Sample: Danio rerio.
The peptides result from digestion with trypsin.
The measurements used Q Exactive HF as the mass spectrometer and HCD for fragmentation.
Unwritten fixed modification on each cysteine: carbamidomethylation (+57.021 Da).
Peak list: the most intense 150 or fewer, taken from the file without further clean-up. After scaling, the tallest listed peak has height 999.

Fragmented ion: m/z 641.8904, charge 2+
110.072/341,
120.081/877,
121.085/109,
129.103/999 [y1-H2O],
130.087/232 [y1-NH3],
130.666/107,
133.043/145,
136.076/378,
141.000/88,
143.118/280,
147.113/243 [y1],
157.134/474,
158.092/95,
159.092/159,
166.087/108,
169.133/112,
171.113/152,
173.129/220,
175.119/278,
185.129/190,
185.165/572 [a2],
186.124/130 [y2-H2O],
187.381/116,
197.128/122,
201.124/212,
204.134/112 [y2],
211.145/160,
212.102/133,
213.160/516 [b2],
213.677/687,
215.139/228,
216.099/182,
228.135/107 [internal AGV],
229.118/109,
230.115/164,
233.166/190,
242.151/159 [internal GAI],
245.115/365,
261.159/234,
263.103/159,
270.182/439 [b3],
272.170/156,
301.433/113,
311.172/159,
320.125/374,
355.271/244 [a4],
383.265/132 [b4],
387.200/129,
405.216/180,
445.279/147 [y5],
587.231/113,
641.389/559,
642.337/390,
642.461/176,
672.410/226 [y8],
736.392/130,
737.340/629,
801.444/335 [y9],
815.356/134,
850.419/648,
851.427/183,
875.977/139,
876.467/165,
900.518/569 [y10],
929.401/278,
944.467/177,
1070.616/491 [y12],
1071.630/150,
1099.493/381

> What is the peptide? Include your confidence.
IVGIVEAGVGAIGK [0.99]

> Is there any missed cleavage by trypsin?
None present.

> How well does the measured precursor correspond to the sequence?
Expected m/z 641.8901; deviation +0.5 ppm.